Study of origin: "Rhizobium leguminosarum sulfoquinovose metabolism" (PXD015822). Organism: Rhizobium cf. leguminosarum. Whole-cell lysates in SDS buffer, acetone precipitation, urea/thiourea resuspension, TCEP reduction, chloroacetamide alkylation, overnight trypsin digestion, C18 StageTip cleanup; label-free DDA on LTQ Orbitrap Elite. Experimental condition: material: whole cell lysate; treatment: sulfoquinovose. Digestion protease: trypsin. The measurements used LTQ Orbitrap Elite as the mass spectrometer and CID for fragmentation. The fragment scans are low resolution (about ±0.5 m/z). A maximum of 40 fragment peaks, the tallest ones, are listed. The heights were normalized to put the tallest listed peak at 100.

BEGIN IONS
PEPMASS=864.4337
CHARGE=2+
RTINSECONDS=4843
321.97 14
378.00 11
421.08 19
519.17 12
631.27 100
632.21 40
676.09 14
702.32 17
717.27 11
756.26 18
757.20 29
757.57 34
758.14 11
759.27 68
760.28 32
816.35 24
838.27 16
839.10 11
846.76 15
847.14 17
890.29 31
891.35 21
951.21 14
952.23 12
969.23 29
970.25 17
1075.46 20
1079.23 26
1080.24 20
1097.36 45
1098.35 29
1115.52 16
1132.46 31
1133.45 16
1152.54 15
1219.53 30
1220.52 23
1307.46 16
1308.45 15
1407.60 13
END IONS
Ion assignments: 321.97 (y2 +FR), 421.08 (y3 +V), 631.27 (y5 +PI), 702.32 (y6 +A), 759.27 (y7 +G), 890.29 (y8 +M), 1075.46 (y10 +GQ), 1132.46 (y11 +G), 1219.53 (y12 +S), 757.57 (y14++ +YM), 378.00 (b3 +TLY), 838.27 (b8), 969.23 (b9 +M), 1097.36 (b11 +GA), 1307.46 (b13 +PI), 1115.52 (y11-NH3), 951.21 (b9-H2O), 632.21 (y5 isotope), 760.28 (y7 isotope), 839.10 (b8 isotope), 891.35 (y8 isotope), 970.25 (b9 isotope), 1098.35 (b11 isotope), 1133.45 (y11 isotope), 1220.52 (y12 isotope), 1308.45 (b13 isotope)
Match: TLYMSGGQMGAPIVFR
Posterior probability: 99%
Next best: n/a
Elemental formula: C77H122N20O21S2; Precursor mass error: -0.4 ppm; Share of listed intensity explained: 75%; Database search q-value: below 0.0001